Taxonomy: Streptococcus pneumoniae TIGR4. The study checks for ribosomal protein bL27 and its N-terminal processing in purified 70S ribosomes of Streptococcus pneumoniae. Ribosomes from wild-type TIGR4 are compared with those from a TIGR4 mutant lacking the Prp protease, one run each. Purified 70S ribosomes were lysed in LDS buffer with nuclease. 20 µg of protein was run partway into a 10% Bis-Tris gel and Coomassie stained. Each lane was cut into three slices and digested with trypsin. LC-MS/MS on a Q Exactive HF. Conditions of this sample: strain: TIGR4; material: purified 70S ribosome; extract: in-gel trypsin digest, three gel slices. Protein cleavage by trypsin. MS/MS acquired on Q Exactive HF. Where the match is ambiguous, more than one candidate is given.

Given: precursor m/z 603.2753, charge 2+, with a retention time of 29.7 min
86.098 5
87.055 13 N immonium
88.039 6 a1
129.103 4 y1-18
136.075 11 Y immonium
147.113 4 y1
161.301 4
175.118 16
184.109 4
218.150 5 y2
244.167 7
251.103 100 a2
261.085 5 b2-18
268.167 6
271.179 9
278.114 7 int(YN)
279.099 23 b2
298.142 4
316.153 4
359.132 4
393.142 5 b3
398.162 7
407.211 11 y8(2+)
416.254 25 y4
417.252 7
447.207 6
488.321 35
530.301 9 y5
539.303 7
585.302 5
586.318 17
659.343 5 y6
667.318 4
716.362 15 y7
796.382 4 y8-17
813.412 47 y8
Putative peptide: DYNPGENPTAK (0.99)
Modified residues: none | Theoretical neutral mass: 1204.5360 Da | Explained intensity: 66% | Backbone bonds with an ion: 8 of 10 | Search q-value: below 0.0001 | Protein match: D-alanyl-D-alanine carboxypeptidase-like core domain-containing protein (SP_0629, A0A0H2UP74) | Taxon: Streptococcus pneumoniae | Neutral mass: 1204.536 Da | Order not shown by the fragments: D1-Y2, P8-T9